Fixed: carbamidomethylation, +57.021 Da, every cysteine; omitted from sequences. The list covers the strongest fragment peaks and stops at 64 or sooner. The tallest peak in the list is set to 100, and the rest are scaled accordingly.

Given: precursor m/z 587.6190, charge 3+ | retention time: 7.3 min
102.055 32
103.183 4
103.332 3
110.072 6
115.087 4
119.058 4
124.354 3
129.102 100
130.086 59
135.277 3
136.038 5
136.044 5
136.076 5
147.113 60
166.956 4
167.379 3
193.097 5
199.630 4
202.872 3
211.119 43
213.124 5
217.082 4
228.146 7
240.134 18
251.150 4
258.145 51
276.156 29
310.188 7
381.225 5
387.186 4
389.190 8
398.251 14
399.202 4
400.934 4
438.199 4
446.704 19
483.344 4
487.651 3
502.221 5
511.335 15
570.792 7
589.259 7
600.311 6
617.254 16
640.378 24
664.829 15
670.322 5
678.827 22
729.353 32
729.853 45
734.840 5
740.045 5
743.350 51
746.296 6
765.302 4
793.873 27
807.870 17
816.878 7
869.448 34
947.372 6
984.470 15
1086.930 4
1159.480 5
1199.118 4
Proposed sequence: ARVALENDDRSEEEK (99%)
Elemental formula: C70H117N23O30 | Precursor mass error: +0.9 ppm | Share of listed intensity explained: 68% | Bonds covered: 10 of 14 | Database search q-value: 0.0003 | Precursor neutral mass: 1759.835 Da
Fragment annotation:
m/z 147.113: y1
m/z 276.156: y2
m/z 389.190: y6²⁺
m/z 446.704: y7²⁺
m/z 228.146: b2
m/z 398.251: b4
m/z 199.630: b4²⁺
m/z 511.335: b5
m/z 640.378: b6
m/z 869.448: b8
m/z 984.470: b9
m/z 570.792: b10²⁺
m/z 678.827: b12²⁺
m/z 743.350: b13²⁺
m/z 807.870: b14²⁺
m/z 129.102: y1-H2O
m/z 130.086: y1-NH3
m/z 258.145: y2-H2O
m/z 387.186: y3-H2O
m/z 211.119: b2-NH3
m/z 310.188: b3-NH3
m/z 381.225: b4-NH3
m/z 670.322: b12-NH3²⁺
m/z 734.840: b13-NH3²⁺
m/z 217.082: int SE
m/z 102.055: immonium E

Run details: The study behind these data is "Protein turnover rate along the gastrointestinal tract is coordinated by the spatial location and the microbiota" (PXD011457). Organism of origin: Mus musculus. Sample details: fraction: SAX fraction pH 3. The protein sample was treated with trypsin for digestion. For these spectra the fragmentation method was HCD.